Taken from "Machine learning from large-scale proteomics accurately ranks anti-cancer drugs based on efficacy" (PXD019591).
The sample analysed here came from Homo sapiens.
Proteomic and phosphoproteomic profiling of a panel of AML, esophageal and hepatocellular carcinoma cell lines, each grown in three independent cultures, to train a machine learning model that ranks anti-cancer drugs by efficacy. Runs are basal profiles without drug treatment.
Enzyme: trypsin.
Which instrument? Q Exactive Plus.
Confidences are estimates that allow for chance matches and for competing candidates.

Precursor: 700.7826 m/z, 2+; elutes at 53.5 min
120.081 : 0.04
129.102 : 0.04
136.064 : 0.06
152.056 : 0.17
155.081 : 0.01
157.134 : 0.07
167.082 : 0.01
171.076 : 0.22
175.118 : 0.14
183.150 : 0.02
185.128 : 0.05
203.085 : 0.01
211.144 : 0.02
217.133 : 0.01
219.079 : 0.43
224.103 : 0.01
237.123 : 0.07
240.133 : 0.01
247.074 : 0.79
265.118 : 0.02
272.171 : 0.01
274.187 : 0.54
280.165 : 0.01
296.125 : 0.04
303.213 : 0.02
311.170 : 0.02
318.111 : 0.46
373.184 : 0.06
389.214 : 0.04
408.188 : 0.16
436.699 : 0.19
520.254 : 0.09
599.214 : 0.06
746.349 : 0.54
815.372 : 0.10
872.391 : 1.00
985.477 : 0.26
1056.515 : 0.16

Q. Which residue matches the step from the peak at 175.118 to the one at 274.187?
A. That is a gap of 99.069, so it matches valine (V) (residue mass 99.068).

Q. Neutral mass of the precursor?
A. Multiplying (m/z − 1.00728) by 2 gives a neutral mass of 1399.551 Da.

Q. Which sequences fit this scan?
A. DMALGS[Phospho]PEMDVR (prob. 99%)

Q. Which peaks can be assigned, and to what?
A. 157.134 [int AL-CO], 175.118 [y1], 185.128 [int AL], 203.085 [int MA], 219.079 [a2], 247.074 [b2], 274.187 [y2], 318.111 [b3], 389.214 [y3], 408.188 [y7-H3PO4^2], 436.699 [y8-H3PO4^2], 520.254 [y4], 746.349 [y6], 815.372 [y7-H3PO4], 872.391 [y8-H3PO4], 985.477 [y9-H3PO4], 1056.515 [y10-H3PO4]